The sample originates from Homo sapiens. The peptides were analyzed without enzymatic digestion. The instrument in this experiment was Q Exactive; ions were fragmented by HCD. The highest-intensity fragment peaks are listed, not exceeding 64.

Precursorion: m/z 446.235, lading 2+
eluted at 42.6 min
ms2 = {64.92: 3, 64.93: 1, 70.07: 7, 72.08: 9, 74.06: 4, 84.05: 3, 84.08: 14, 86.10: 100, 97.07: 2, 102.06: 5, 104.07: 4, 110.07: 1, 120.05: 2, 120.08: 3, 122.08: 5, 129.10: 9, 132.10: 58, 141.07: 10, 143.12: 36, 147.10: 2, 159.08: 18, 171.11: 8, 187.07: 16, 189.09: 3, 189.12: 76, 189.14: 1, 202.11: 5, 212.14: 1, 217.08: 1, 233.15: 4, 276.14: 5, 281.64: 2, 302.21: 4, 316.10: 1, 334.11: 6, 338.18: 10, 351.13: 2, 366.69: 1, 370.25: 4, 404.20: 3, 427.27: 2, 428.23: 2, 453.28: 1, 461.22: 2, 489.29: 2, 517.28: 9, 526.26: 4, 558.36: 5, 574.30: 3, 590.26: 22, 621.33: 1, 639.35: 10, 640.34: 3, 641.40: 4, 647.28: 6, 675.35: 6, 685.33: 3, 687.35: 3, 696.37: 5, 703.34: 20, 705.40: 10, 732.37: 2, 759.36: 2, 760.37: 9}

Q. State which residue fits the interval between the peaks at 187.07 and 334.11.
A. The spacing of 147.04 matches methionine (M) with oxidation, whose residue mass is 147.04.

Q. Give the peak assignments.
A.
- y1, 132.10
- y2, 189.12
- y3, 302.21
- y6, 558.36
- y7, 705.40
- b2, 187.07
- b3, 334.11
- b6, 590.26
- b7, 703.34
- b8, 760.37
- y2-H2O, 171.11
- b3-H2O, 316.10
- b6-CH4SO, 526.26
- b7-CH4SO, 639.35
- b7-H2O, 685.33
- b8-CH4SO, 696.37
- a2, 159.08
- a7, 675.35
- a8, 732.37
- int(M[Oxidation]K), 276.14
- int(KGAI), 370.25
- int(M[Oxidation]KGA), 404.20
- Imm-E-H2O, 84.05
- Imm-K-NH3, 84.08
- Imm-L/I, 86.10
- Imm-E, 102.06

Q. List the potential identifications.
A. GEM[Oxidation]KGAIGL (0.99)

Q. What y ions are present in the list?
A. y1, y2, y3, y6 and y7.

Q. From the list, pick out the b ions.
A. b2, b3, b6, b7 and b8.